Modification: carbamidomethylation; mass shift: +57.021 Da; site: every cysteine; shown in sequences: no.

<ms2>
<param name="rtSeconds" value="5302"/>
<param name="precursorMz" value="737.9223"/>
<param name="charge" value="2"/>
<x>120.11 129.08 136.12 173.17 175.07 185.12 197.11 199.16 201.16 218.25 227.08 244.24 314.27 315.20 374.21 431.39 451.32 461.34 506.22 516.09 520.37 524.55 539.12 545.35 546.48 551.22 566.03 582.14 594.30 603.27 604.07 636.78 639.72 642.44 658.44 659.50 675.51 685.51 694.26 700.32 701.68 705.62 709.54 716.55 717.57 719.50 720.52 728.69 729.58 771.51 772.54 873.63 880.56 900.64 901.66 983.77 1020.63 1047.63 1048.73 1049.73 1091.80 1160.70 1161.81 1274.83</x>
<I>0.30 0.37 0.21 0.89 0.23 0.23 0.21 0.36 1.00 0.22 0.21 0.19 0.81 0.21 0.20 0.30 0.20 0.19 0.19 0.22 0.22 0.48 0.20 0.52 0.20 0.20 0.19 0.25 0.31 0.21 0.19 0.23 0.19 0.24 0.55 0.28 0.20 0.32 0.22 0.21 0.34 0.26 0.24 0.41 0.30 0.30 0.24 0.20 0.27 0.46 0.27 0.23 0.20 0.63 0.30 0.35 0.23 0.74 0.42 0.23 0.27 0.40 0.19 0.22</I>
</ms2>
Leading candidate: TVLIM[Oxidation]ELINNVAK isolated at M+1, probability 90%; or ENFLVLLAM[Oxidation]LPAK, probability 5%
Formula: C65H116N16O20S; Explained intensity: 48%; Order not fixed by the main ion series: T1-V2, N10-V11, A12-K13
Peak identities for the leading candidate: y2 218.25; y4 431.39; y5 545.35; y6 658.44; y7 771.51; y8 900.64; y9 1047.63; y9 2+ 524.55; y10 1160.70; b2 201.16; b3 314.27; y1-H2O 129.08; b6-H2O 685.51; a2 173.17; precursor-H2O 2+ 728.69; y5 isotope 546.48; y6 isotope 659.50; y7 isotope 772.54; y8 isotope 901.66; y9 isotope 1048.73; y10 isotope 1161.81

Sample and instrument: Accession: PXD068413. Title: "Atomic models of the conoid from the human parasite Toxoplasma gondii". Sample from Toxoplasma gondii. The digestion used trypsin. The peptides were measured on Orbitrap Eclipse. Fragment m/z values are accurate only to about 0.5.